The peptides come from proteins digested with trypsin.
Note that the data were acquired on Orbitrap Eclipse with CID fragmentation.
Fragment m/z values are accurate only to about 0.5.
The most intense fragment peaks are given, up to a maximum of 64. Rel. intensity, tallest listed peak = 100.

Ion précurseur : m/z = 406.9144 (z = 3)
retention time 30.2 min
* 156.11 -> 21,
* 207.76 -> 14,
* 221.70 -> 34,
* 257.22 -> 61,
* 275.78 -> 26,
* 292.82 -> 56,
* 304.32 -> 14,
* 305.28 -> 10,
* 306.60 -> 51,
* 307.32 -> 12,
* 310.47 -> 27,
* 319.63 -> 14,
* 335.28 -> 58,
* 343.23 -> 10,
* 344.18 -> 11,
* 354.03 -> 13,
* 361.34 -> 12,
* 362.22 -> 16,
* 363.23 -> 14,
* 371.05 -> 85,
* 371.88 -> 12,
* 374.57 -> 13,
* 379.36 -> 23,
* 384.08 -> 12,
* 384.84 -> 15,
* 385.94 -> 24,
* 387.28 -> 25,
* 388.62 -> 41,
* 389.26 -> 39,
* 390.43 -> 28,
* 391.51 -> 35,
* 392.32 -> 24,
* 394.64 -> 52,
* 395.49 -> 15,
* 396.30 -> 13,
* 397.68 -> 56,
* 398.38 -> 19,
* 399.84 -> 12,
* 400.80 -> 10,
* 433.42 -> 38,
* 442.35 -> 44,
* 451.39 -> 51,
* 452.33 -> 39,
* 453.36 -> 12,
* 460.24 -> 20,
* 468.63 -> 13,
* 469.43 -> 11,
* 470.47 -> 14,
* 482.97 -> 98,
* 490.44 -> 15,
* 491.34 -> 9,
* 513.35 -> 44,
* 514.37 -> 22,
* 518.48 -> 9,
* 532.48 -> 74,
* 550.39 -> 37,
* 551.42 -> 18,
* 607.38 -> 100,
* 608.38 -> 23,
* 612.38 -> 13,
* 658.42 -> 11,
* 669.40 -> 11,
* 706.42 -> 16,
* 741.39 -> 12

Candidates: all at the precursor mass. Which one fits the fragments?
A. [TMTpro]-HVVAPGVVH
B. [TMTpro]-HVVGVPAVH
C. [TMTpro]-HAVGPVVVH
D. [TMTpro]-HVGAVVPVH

(C)
Matched b and y ions stand at 8 for A, 7 for B, 21 for C and 12 for D.

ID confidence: 99%
Peaks accounted for:
156.11	y1
221.70	b1^2
257.22	b2^2
275.78	y5^2
304.32	y6^2
335.28	b4^2
354.03	y7^2 or y3
384.08	b5^2
389.26	y8^2
433.42	b6^2
442.35	b1
482.97	b7^2
513.35	b2
532.48	b8^2
550.39	y5
551.42	y5 iso1
607.38	y6
608.38	y6 iso1
612.38	b3
669.40	b4
706.42	y7